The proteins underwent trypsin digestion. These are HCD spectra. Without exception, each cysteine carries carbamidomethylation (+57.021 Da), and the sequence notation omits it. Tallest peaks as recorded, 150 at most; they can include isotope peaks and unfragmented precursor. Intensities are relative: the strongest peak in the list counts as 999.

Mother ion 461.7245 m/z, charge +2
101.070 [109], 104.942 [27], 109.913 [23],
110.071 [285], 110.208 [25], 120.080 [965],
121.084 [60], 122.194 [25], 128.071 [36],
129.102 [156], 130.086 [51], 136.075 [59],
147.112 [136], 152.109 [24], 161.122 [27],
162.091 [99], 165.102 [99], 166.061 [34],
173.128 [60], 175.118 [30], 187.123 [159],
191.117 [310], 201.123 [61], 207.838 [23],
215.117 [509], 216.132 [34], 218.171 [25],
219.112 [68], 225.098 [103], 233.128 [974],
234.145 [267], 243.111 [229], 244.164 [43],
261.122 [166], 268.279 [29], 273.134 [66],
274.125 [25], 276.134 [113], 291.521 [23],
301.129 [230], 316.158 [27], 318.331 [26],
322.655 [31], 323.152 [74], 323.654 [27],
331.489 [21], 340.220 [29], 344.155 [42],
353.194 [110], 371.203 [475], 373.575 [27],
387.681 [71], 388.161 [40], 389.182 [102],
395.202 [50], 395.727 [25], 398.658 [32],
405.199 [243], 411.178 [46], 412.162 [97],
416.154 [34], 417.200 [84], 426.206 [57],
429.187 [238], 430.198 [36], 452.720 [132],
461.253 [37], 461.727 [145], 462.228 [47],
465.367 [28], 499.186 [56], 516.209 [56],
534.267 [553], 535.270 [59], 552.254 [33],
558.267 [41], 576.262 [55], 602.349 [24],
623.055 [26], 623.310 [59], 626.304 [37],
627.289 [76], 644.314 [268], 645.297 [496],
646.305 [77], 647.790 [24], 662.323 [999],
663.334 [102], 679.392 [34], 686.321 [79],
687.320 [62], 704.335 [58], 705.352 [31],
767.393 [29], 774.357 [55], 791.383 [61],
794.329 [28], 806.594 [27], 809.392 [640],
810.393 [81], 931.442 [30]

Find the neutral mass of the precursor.
Neutral mass: 921.434 Da; formula: (m/z − 1.00728) × 2.

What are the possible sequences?
[+42.0106]-AFQYHSK [99%]

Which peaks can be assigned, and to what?
- imm Q, 101.070
- imm H, 110.071
- imm F, 120.080
- imm F 13C, 121.084
- y1-18, 129.102
- y1-17, 130.086
- imm Y, 136.075
- y1, 147.112
- y2-18, 216.132
- int. HS, 225.098
- a2, 233.128
- y2, 234.145
- b2-18, 243.111
- b2, 261.122
- int. YH-28, 273.134
- int. FQ, 276.134
- int. YH, 301.129
- y5-17^2+, 323.152
- y5-17^2+ 13C, 323.654
- y3-18, 353.194
- y3, 371.203
- int. YHS, 388.161
- b3, 389.182
- y6^2+, 405.199
- int. QYH, 429.187
- precursor-18^2+, 452.720
- precursor^2+, 461.727
- precursor^2+ 13C, 462.228
- y4, 534.267
- y4 13C, 535.270
- y5-18, 644.314
- y5-17, 645.297
- y5-17 13C, 646.305
- y5, 662.323
- y6-18, 791.383
- y6, 809.392
- y6 13C, 810.393

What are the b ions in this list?
b2 and b3.

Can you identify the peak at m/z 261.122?
The identity of the m/z 261.122 peak is b2: the first 2 residues (AF), charge 1+.

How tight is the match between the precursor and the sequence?
The deviation from the calculated m/z of 461.7245 is 0.0 ppm.

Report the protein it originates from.
Plasminogen (PLG, P00747), residues 63 to 69 (not unique: other genes encoding it, 2).